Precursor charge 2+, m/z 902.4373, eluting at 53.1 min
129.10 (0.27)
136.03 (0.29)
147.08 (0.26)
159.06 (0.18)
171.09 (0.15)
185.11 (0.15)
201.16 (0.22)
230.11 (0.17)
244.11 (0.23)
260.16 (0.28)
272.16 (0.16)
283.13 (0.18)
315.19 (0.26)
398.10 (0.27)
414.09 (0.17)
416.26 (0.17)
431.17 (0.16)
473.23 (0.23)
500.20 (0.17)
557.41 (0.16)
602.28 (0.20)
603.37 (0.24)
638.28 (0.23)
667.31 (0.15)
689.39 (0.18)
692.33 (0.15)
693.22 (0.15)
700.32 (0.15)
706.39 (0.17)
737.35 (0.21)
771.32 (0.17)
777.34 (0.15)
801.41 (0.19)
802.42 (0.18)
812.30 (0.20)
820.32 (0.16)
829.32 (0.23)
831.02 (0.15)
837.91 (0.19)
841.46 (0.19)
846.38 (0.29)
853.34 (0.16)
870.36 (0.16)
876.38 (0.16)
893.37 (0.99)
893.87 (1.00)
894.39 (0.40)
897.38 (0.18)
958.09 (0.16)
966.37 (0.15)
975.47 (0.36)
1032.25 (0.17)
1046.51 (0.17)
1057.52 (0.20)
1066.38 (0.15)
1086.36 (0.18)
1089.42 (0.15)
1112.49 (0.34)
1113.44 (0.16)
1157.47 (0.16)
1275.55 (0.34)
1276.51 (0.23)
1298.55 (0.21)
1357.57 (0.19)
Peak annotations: y1+ at 147.08, y2+ at 260.16, y4+ at 416.26, y5+ at 473.23, y6+ at 602.28, y8+ at 846.38, y9+ at 975.47, y10+ at 1112.49, y11+ at 1275.55, y11++ at 638.28, y15++ at 837.91, b6+ at 692.33, b7+ at 829.32, b9+ at 1089.42, y1-H2O+ at 129.10, b3-H2O+ at 283.13, b4-H2O+ at 398.10, b7-NH3+ at 812.30, a2+ at 159.06, prec-H2O++ at 893.37, imm. Y at 136.03, y10+ iso1 at 1113.44, y11+ iso1 at 1276.51
Interpretation: EGNDLYHEMIEGGVIK (prob. 99%)
Formula: C78H122N20O27S; Explained intensity: 43%

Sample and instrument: Conditions of this sample: organism: marine plankton community; material: filtered near-surface seawater particles. The enzyme used for digestion was trypsin. MS instrument: Orbitrap Fusion. The fragment scans are low resolution (about ±0.5 m/z).